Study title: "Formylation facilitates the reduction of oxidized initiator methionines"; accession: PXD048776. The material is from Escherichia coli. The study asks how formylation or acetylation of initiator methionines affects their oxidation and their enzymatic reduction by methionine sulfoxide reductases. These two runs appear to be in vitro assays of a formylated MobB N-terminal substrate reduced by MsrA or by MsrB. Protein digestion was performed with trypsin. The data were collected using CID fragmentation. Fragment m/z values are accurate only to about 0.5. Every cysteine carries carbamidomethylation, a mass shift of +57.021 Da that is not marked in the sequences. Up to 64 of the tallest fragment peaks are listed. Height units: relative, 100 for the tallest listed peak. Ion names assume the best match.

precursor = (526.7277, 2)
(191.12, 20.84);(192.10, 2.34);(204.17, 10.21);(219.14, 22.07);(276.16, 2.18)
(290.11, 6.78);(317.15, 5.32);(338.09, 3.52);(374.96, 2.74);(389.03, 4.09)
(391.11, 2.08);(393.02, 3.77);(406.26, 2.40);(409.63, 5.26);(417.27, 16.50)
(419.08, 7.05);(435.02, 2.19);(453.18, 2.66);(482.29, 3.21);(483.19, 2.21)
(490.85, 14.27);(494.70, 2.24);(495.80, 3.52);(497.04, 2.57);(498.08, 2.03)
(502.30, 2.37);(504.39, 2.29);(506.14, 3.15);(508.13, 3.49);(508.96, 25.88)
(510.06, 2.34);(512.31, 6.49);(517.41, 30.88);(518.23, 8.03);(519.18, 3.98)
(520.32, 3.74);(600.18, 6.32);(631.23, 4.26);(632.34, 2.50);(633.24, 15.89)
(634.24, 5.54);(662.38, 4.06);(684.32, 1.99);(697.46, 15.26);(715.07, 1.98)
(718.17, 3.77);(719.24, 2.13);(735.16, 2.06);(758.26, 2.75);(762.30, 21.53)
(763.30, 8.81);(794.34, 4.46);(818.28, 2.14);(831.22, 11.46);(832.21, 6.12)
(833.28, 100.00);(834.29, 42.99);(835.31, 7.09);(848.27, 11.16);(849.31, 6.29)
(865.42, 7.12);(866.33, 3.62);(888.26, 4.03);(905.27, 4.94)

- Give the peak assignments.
  391.11,y2+ +WW
763.30,y5+ +EEN
834.29,y6+ +A
219.14,b2+ +AF
290.11,b3+ +A
419.08,b4+ +E
662.38,b6+ +EN
848.27,b7+ +W
831.22,b7-NH3+
191.12,a2+
517.41,p-H2O++
832.21,b7-NH3+ iso1
835.31,y6+ iso1
849.31,b7+ iso1

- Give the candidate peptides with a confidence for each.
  {"AFAEENWW": "probable"}

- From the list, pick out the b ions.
  b2, b3, b4, b6 and b7.